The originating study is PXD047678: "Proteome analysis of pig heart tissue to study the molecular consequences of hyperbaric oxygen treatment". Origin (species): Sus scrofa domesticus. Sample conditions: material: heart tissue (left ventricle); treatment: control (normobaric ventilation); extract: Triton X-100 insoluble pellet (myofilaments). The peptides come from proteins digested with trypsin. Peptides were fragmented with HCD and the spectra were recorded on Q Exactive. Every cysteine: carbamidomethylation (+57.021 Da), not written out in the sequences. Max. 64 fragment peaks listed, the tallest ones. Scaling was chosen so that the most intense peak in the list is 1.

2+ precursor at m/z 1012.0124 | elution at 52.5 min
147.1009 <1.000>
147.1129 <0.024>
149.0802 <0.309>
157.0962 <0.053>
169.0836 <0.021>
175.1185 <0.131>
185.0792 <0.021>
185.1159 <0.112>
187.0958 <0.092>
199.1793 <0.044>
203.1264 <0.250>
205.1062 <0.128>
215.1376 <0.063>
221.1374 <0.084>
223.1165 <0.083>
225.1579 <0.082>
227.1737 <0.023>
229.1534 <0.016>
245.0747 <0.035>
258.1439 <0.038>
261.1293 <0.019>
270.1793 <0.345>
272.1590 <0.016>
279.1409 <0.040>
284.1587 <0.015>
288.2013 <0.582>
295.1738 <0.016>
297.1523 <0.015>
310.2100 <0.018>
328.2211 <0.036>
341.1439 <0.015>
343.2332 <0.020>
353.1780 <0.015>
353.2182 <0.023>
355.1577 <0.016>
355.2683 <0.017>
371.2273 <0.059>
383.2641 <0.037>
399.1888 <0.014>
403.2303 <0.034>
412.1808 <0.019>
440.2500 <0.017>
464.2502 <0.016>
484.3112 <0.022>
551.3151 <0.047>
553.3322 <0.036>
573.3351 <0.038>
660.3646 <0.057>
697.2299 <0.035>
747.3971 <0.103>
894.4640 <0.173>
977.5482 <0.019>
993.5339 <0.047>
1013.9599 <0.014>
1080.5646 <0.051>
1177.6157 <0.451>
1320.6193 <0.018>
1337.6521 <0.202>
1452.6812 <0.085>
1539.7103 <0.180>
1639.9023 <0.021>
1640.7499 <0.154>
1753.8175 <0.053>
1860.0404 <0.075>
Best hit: GVILTSDCPSVFSSGLDLR
ID confidence: high
Formula: C87H143N23O30S | Calculated mass: 2022.0092 Da | Matched intensity: 53% | Backbone bonds with an ion: 16 of 18 | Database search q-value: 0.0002 | Observed mass: 2022.010 Da | Order not shown by the fragments: G1-V2, G15-L16
Ion assignments:
147.1009 <1.000> [?]
147.1129 <0.024> [?]
149.0802 <0.309> [?]
157.0962 <0.053> [b(2)]
169.0836 <0.021> [?]
175.1185 <0.131> [y(1)]
185.0792 <0.021> [?]
185.1159 <0.112> [?]
187.0958 <0.092> [?]
199.1793 <0.044> [internal IL-CO]
203.1264 <0.250> [?]
205.1062 <0.128> [?]
215.1376 <0.063> [internal LT]
221.1374 <0.084> [?]
223.1165 <0.083> [?]
225.1579 <0.082> [?]
227.1737 <0.023> [internal IL]
229.1534 <0.016> [?]
245.0747 <0.035> [?]
258.1439 <0.038> [internal SGL]
261.1293 <0.019> [?]
270.1793 <0.345> [b(3)]
272.1590 <0.016> [?]
279.1409 <0.040> [?]
284.1587 <0.015> [internal PSV]
288.2013 <0.582> [y(2)]
295.1738 <0.016> [?]
297.1523 <0.015> [?]
310.2100 <0.018> [internal ILT-H2O]
328.2211 <0.036> [internal ILT]
341.1439 <0.015> [?]
343.2332 <0.020> [?]
353.1780 <0.015> [?]
353.2182 <0.023> [?]
355.1577 <0.016> [?]
355.2683 <0.017> [a(4)]
371.2273 <0.059> [?]
383.2641 <0.037> [b(4)]
399.1888 <0.014> [?]
403.2303 <0.034> [y(3)]
412.1808 <0.019> [?]
440.2500 <0.017> [?]
464.2502 <0.016> [?]
484.3112 <0.022> [b(5)]
551.3151 <0.047> [?]
553.3322 <0.036> [b(6)-H2O]
573.3351 <0.038> [y(5)]
660.3646 <0.057> [y(6)]
697.2299 <0.035> [?]
747.3971 <0.103> [y(7)]
894.4640 <0.173> [y(8)]
977.5482 <0.019> [?]
993.5339 <0.047> [y(9)]
1013.9599 <0.014> [?]
1080.5646 <0.051> [y(10)]
1177.6157 <0.451> [y(11)]
1320.6193 <0.018> [y(12)-NH3]
1337.6521 <0.202> [y(12)]
1452.6812 <0.085> [y(13)]
1539.7103 <0.180> [y(14)]
1639.9023 <0.021> [?]
1640.7499 <0.154> [y(15)]
1753.8175 <0.053> [y(16)]
1860.0404 <0.075> [?]